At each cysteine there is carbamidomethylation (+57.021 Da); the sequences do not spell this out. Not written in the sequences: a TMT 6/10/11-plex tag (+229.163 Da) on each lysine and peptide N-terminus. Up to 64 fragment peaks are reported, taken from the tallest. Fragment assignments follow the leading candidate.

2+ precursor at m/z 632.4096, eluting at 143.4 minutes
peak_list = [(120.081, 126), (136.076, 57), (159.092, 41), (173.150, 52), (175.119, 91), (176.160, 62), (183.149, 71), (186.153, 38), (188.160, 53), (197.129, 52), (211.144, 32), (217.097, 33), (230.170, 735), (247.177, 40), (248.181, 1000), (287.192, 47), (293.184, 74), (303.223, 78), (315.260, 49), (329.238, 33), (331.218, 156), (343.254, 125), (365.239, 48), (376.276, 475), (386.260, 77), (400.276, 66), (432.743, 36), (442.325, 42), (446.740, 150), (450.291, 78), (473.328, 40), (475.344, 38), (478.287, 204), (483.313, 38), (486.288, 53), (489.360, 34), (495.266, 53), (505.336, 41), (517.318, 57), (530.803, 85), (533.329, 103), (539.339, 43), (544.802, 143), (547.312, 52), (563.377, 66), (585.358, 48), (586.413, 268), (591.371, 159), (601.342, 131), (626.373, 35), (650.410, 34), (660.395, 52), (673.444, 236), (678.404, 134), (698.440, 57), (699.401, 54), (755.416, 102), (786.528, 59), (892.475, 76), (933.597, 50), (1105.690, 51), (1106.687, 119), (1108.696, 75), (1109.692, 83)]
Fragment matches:
* 376.276 = y1 +K
* 489.360 = y2 +I
* 586.413 = y3 +P
* 673.444 = y4 +S
* 786.528 = y5 +I
* 933.597 = y6 +F
* 331.218 = b1 +T
* 478.287 = b2 +F
* 591.371 = b3 +I
* 678.404 = b4 +S
* 660.395 = b4-18
* 303.223 = a1
* 450.291 = a2
* 563.377 = a3
* 650.410 = a4
* 120.081 = imm F
* 230.170 = tag ion
Interpretation: TFISPIK (near certain, 99%)
Elemental formula: C55[13C]8H104N10[15N]2O14
Theoretical neutral mass: 1262.8004 Da
Precursor error: +3.4 ppm
Share of listed intensity explained: 43%
Bonds covered: 6 of 6
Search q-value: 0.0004
Protein's organism: Homo sapiens
Precursor neutral mass: 1262.805 Da
Order not shown by the fragments: none

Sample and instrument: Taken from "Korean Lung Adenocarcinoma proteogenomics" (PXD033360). Organism: Homo sapiens. Sample conditions: material: lung tissue; clinical group: never-smoker lung adenocarcinoma without EGFR or ALK alteration; extract: tryptic peptides, high-pH reversed-phase fraction, global proteome; fraction: 4. Proteolysis was carried out with trypsin. Peptides were fragmented with HCD and the spectra were recorded on Q Exactive.